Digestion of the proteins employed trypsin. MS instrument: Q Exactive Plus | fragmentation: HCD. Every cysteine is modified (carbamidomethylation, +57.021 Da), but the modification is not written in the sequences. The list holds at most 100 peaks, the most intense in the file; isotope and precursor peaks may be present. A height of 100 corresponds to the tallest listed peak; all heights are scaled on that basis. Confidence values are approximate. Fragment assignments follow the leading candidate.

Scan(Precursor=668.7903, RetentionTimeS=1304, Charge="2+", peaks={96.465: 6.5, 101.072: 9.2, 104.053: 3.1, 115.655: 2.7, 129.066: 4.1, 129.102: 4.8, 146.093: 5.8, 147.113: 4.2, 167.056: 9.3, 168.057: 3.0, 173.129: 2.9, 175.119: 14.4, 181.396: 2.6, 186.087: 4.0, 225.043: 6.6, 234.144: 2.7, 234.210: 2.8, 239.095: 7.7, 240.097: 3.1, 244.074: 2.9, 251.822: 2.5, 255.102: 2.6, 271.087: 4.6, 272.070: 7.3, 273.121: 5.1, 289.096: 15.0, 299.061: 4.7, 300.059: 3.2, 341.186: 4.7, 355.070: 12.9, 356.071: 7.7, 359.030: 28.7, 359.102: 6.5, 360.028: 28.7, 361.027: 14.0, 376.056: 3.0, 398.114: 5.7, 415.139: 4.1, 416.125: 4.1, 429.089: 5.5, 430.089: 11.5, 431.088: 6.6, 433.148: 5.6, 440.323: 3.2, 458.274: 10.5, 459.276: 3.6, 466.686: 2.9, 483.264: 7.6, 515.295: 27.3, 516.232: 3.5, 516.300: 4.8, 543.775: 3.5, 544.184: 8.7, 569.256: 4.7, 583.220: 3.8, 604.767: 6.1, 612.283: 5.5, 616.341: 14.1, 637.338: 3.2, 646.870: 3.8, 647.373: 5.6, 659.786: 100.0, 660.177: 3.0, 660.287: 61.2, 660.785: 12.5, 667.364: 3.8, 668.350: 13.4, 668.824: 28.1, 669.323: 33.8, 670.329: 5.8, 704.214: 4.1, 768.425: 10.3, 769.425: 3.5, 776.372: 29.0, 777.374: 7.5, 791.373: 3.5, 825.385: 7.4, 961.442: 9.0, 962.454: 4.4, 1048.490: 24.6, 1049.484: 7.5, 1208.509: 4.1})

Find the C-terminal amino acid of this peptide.
R = arginine.

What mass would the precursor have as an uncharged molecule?
1335.566 Da, where the mass equals 2 times (m/z − 1.00728).

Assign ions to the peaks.
175.119 y1 +R
458.274 y4 +PSV
515.295 y5 +G
616.341 y6 +T
776.372 y7 +C
961.442 y9 +GQ
1048.490 y10 +S
1208.509 y11 +C
604.767 y11^2
289.096 b2 +QC
433.148 b4 +SG
516.232 y10-NH3^2
271.087 b2-H2O
272.070 b2-NH3
359.102 b3-NH3
415.139 b4-H2O
416.125 b4-NH3
544.184 b5-NH3
704.214 b6-NH3
101.072 a1
659.786 p-H2O^2
186.087 internal-GQ
273.121 internal-SGQ
459.276 y4+i
516.300 y5+i
660.287 p-H2O^2+i
660.785 p-H2O^2+2i
777.374 y7+i
1049.484 y10+i

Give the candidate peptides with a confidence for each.
* QCSGQCTGPSVR (0.99)

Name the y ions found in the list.
y1, y4, y5, y6, y7, y9, y10 and y11.

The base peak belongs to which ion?
m/z: 659.786 | Ion: p-H2O^2 | Description: the whole peptide after loss of water

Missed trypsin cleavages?
Missed sites: 0.